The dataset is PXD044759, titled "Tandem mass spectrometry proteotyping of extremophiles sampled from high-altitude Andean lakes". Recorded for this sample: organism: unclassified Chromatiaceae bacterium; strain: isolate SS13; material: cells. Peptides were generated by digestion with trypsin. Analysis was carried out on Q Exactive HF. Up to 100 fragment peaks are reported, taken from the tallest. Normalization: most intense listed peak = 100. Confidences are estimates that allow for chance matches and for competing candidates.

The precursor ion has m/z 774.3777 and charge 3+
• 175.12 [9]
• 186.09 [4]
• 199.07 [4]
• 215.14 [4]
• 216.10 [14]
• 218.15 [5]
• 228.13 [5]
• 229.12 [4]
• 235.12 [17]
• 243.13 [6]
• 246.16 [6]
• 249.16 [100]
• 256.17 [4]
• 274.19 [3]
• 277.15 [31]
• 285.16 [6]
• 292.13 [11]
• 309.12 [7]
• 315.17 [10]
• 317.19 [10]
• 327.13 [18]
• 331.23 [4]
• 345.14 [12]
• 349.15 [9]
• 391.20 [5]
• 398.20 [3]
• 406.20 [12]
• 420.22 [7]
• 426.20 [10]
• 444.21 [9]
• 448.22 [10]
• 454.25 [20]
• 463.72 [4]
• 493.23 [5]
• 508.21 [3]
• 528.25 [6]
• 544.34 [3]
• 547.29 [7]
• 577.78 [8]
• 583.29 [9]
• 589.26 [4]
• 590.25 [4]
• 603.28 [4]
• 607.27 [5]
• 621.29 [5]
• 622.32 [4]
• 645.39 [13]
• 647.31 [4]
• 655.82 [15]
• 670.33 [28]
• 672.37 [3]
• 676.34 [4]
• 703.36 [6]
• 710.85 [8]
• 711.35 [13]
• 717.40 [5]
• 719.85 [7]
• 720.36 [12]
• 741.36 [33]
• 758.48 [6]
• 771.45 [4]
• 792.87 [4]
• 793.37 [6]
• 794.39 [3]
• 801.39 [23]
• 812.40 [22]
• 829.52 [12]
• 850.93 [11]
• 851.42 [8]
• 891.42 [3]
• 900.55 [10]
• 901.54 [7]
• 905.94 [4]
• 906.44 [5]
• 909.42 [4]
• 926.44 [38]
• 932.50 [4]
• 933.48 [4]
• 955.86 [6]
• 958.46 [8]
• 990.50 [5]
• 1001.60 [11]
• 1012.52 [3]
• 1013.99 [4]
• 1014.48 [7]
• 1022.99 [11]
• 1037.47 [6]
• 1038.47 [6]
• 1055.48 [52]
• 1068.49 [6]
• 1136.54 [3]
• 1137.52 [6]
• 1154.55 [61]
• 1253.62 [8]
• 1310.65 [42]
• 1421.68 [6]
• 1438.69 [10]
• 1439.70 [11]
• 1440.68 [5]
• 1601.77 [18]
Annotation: y1 +R (175.12); y2 +A (246.16); y3 +A (317.19); y4 +H (454.25); y5 +E (583.29); y6 +S (670.33); y7 +A (741.36); y8 +A (812.40); y9 +N (926.44); y9++ (463.72); y10 +E (1055.48); y10++ (528.25); y11 +V (1154.55); y11++ (577.78); y12 +V (1253.62); y13 +G (1310.65); y13++ (655.82); y14 +Q (1438.69); y14++ (719.85); y15 +Y (1601.77); y15++ (801.39); y16++ +V (850.93); y18++ +SQ (958.46); y19++ +E (1022.99); b2 +YI (277.15); b3 +E (406.20); b4 +S (493.23); b5 +Q (621.29); b6 +V (720.36); b9 +YQG (1068.49); y8-H2O (794.39); y9-NH3 (909.42); y10-H2O (1037.47); y11-H2O (1136.54); y11-NH3 (1137.52); y13-NH3++ (647.31); y14-NH3 (1421.68); y14-H2O++ (710.85); y14-NH3++ (711.35); y15-NH3++ (792.87); y17-H2O++ (905.94); y17-NH3++ (906.44); y19-H2O++ (1013.99); y19-NH3++ (1014.48); b5-H2O (603.28); a2 (249.16); internal QG (186.09); internal IE-CO (215.14); internal SQ (216.10); internal QV (228.13); internal VE (229.12); internal IE (243.13); internal GVV (256.17); internal QGV (285.16); internal YQ (292.13); internal SQV (315.17); internal ESQ-H2O (327.13); internal ESQ (345.14); internal YQG (349.15); internal QVY (391.20); internal ESQV (444.21); internal VYQG (448.22); y15-NH3++ 13C (793.37); y10-H2O 13C (1038.47); y14 13C (1439.70)
ID: YIESQVYQGVVENAASEHAAR (confidence 99%)
Mods: none | Molecular formula: C100H153N29O35 | Intensity explained: 80% | Cleavages seen: 19 of 20 | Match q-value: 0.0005